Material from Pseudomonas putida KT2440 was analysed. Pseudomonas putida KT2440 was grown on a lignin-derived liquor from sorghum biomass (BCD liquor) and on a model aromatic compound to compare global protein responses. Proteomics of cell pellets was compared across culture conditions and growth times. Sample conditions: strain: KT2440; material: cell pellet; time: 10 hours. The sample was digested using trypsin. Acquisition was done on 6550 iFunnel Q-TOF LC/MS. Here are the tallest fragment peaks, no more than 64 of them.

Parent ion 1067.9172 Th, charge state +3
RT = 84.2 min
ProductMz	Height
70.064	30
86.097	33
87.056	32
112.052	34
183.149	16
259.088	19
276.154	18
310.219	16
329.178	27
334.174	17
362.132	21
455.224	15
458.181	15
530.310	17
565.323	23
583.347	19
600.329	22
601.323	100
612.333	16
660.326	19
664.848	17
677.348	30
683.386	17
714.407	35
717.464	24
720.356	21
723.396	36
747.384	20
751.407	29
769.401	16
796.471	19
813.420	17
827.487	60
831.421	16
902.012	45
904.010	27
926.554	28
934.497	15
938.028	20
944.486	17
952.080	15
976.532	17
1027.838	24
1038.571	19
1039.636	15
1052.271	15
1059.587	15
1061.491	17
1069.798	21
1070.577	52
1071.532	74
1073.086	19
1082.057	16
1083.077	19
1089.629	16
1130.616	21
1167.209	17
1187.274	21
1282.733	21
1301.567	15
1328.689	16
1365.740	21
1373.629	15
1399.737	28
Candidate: YLGLTEPGIIAAEAPNPIVNELVILPDIEK
Confidence in the match: highly likely, 90%
Modifications: none | Molecular formula: C148H241N33O45 | Error: -8.9 ppm | Explained intensity: 37% | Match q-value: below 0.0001 | Protein's organism: Pseudomonas putida | Precursor neutral mass: 3200.730 Da
Fragment assignments:
70.064	Imm-P
86.097	Imm-L/I
87.056	Imm-N
276.154	y_2
334.174	b_3
601.323	y_5
677.348	b_6
714.407	y_6
796.471	y_14^2
813.420	b_8-18
827.487	y_7
831.421	b_8
902.012	y_16^2
926.554	y_8
1039.636	y_9
1073.086	y_20^2
1282.733	y_11
1328.689	b_13
1399.737	b_14